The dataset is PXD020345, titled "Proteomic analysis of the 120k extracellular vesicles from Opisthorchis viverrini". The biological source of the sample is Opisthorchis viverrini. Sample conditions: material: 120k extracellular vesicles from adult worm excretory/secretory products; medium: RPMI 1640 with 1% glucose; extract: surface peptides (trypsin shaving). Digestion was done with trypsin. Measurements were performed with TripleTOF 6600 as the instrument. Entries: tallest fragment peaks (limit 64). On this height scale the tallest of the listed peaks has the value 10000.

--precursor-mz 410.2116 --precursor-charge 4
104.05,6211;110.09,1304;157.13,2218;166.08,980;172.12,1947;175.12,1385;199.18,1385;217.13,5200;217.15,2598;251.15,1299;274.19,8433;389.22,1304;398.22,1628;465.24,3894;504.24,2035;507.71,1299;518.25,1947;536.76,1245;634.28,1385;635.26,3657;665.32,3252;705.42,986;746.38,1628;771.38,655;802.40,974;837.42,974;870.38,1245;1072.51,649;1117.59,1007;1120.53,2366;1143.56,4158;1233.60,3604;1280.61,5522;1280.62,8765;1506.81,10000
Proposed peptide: MILHANGVHFEDVR
Confidence in the match: 0.99
Alternatives: nothing close
Mods: none
Theoretical neutral mass: 1636.8144 Da
Mass error: +1.8 ppm
Bonds covered: 10 of 13
Observed mass: 1636.817 Da
Order not shown by the fragments: N6-V8, V13-R14
Ion assignments: {"274.19": "y2+", "389.22": "y3+", "518.25": "y4+", "665.32": "y5+", "802.40": "y6+", "1072.51": "y9+", "536.76": "y9++", "1143.56": "y10+", "1280.61": "y11+", "465.24": "y12+++", "1506.81": "y13+", "217.13": "a2+", "104.05": "immonium M"}